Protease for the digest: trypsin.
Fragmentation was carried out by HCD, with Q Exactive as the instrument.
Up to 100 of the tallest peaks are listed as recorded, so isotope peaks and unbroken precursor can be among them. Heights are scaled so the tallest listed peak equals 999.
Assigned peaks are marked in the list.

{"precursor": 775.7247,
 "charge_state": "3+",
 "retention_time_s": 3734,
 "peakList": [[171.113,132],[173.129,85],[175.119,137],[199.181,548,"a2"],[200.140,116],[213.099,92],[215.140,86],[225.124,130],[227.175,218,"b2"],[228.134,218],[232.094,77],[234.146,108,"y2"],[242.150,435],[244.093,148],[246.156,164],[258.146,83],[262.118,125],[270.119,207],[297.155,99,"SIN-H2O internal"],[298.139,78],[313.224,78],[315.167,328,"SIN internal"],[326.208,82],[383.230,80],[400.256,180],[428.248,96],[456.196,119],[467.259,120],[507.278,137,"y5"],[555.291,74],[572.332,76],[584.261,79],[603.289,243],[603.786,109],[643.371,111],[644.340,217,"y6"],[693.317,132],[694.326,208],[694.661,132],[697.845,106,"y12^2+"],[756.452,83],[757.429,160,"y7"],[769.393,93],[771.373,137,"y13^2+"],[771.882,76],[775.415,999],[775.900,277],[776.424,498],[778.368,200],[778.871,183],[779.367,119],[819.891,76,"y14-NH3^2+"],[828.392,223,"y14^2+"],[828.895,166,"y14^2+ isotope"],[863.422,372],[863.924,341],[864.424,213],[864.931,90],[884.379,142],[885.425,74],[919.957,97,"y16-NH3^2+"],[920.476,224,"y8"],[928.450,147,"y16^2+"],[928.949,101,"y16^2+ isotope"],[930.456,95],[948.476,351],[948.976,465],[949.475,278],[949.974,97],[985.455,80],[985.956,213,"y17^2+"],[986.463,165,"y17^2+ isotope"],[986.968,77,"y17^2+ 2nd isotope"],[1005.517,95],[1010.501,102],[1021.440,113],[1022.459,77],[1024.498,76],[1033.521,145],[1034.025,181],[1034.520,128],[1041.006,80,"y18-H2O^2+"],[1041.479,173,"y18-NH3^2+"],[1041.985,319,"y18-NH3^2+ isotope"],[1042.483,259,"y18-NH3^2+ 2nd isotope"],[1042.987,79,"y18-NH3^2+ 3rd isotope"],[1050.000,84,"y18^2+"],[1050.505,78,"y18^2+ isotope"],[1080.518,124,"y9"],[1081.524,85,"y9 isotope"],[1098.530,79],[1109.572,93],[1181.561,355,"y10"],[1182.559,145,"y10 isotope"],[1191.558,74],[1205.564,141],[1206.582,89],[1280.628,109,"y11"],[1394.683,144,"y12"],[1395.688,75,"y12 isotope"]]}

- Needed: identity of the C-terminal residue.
  K = lysine.

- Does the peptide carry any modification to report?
  Yes, it is modified: carbamidomethylation on C12.

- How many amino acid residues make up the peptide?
  A total of 20 residues.

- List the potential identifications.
  LLQDSINFNVTC(cam)YLHSSVSK
P(correct): 99%